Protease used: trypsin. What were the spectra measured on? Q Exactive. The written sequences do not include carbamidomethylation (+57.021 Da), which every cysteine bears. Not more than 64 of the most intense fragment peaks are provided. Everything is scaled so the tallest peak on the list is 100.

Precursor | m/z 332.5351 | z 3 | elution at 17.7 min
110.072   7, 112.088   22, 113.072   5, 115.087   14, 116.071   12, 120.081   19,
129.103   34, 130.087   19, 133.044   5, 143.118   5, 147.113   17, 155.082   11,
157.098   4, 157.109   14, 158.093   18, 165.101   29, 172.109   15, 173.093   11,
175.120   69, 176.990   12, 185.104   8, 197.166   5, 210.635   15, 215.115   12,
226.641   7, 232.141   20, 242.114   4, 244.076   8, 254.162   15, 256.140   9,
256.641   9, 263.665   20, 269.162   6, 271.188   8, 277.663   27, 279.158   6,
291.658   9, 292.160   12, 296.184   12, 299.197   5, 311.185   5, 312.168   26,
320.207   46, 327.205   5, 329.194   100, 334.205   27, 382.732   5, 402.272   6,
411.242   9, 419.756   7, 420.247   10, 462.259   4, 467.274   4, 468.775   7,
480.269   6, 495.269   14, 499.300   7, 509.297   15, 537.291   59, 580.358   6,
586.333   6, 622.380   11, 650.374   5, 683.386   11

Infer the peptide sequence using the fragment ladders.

A neutral mass of 994.583 Da follows from the precursor at m/z 332.5351 with charge 3+.

y ions read from the C-terminal end; the starting point is water plus a proton (19.018):
y1 175.120: +156.102 = R
y2 232.141: +57.021 = G
y3 329.194: +97.053 = P
y(n) 586.333: +257.139 = possibly E + K, or R + T (order not shown)
y(n) 683.386: +97.053 = P
How far from the last y ion to MH+? 312.20 = possibly R + R

Result: [gap 312.20]P[gap 257.139]PGR, incomplete where a mass is shown.

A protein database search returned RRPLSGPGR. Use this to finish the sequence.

Gap 312.20 -> RR (312.202)
Gap 257.139 -> LSG (257.138)
The whole peptide comes to 994.578 Da, against 994.583 measured.

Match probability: 0.85
Next best: RGPLRSPGR (0.10)
Fragment ions, taking the likeliest candidate:
329.194	y3
175.120	y1
165.101	y3^2
334.205	b6^2
312.168	y3-NH3
112.088	R-NH3 immonium
232.141	y2
158.093	y1-NH3
157.109	b2^2
296.184	b2-NH3
215.115	y2-NH3
683.386	y7
420.247	y8^2
411.242	b8^2
586.333	y6
650.374	b6-NH3
311.185	y3-H2O
382.732	b7^2
242.114	SGP internal